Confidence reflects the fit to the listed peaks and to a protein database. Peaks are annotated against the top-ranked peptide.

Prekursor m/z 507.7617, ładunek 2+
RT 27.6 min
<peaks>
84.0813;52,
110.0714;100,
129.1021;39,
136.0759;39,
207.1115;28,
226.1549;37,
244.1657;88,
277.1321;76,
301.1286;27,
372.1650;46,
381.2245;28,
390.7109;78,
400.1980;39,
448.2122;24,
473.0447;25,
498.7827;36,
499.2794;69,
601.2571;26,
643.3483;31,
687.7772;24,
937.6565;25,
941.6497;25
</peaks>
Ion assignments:
244.1657 → y(2) +PK
381.2245 → y(3) +H
390.7109 → y(6)²⁺ +HYV
372.1650 → b(3) +AYH
129.1021 → y(1)-H2O
226.1549 → y(2)-H2O
207.1115 → a(2)
301.1286 → internal YH
400.1980 → internal HYV
84.0813 → Imm-K-NH3
110.0714 → Imm-H
136.0759 → Imm-Y
Possible peptides: {"AYHYVHPK": "firm"}
Modifications: none
Calculated monoisotopic mass: 1013.5083 Da
Backbone bonds with an ion: 4 of 7
Precursor neutral mass: 1013.509 Da
Stretches of unproven order: A1-Y2, Y4-V5, P7-K8

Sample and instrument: Species in the dataset: Leishmania tarentolae and Trypanosoma cruzi cruzi. Protease for the digest: trypsin. The mass spectrometer used for acquisition was Q Exactive.